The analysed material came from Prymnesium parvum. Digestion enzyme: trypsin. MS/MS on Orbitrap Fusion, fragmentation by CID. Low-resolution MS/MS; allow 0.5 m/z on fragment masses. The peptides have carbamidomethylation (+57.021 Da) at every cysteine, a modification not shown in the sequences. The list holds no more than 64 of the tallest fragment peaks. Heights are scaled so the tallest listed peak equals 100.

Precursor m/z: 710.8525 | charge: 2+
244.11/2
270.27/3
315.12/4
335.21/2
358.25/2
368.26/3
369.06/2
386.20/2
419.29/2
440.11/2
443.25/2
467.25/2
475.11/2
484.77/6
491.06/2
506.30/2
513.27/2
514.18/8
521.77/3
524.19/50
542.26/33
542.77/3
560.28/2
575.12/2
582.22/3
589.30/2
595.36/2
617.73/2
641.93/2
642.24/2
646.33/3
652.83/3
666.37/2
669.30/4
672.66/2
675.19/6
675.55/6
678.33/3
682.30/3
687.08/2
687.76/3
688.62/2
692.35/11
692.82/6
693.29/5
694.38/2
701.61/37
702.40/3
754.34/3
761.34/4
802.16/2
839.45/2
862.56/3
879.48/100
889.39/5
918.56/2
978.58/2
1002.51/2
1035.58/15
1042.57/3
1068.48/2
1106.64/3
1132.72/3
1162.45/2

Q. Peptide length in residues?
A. 15 residues in total.

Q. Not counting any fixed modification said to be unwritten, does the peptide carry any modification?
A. No.

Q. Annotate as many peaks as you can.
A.
m/z 419.29: y(4)
m/z 582.22: y(5) +Y
m/z 669.30: y(6) +S
m/z 879.48: y(8) +PL
m/z 978.58: y(9) +V
m/z 1035.58: y(10) +G
m/z 1106.64: y(11) +A
m/z 589.30: y(12)^2+ +A
m/z 244.11: b(3) +GEG
m/z 315.12: b(4) +A
m/z 386.20: b(5) +A
m/z 443.25: b(6) +G
m/z 542.26: b(7) +V
m/z 839.45: b(10) +PLS
m/z 1002.51: b(11) +Y
m/z 368.26: b(5)-18
m/z 524.19: b(7)-18
m/z 701.61: precursor-18^2+

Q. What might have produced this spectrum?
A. GEGAAGVPLSYANSK
Estimated confidence: 99%
Other contenders: none

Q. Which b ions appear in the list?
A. b3, b4, b5, b6, b7, b10 and b11.

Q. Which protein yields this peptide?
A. peptidylprolyl isomerase (AB1Y20_002323, A0AB34J878), residues 203 to 217.